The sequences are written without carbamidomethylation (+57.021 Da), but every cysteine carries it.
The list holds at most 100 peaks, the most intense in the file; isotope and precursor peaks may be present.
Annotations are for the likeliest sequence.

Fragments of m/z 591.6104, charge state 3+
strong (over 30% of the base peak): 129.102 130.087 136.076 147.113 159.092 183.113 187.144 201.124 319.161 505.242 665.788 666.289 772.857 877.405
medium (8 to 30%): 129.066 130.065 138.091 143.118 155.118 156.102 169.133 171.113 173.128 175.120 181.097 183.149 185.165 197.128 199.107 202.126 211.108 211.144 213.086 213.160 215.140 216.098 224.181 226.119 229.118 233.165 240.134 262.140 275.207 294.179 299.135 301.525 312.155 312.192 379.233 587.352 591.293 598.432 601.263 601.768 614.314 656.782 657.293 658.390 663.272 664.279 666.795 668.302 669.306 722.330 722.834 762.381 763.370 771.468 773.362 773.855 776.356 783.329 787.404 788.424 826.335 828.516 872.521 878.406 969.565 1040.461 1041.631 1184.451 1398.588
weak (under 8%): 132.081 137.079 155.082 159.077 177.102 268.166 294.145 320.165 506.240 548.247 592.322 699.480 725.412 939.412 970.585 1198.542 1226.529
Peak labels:
| m/z | ion |
|---|---|
| 147.113 | y1 +K |
| 262.140 | y2 +D |
| 319.161 | y3 +G |
| 505.242 | y4 +W |
| 668.302 | y5 +Y |
| 783.329 | y6 +D |
| 601.263 | y9^2+ +RFD |
| 665.788 | y10^2+ +E |
| 722.330 | y11^2+ +L |
| 772.857 | y12^2+ +T |
| 229.118 | b2 +EV |
| 129.102 | y1-18 |
| 130.087 | y1-17 |
| 656.782 | y10-18^2+ |
| 211.108 | b2-18 |
| 312.155 | b3-18 |
| 201.124 | a2 |
| 187.144 | int TL-28 |
| 197.128 | int TL-18 |
| 215.140 | int TL |
| 548.247 | int ERFD |
| 136.076 | imm Y |
| 159.092 | imm W |
| 137.079 | imm Y M+1 |
| 202.126 | a2 M+1 |
| 320.165 | y3 M+1 |
| 601.768 | y9^2+ M+1 |
| 666.289 | y10^2+ M+1 |
| 666.795 | y10^2+ M+2 |
| 669.306 | y5 M+1 |
| 722.834 | y11^2+ M+1 |
| 773.362 | y12^2+ M+1 |
Putative peptide: EVTLERFDDYWGDK (confidence 99%)
Theoretical neutral mass: 1771.8053 Da
Cleavages seen: 10 of 13
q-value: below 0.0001
Measured neutral mass: 1771.809 Da
Residues whose order the peaks leave open: E1-V2, R6-D8
Likely interfering peptide: TNTVGFIGGVETPLIKK (3+, m/z 592.01): b2 216.098, y2 275.207, y5 598.432, y6 699.480, y7 828.516, y10 1041.631

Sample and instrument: The biological material was derived from Streptomyces peucetius subsp. caesius. The protease used was trypsin. The fragmentation method was HCD, and the measurements were made on Q Exactive HF.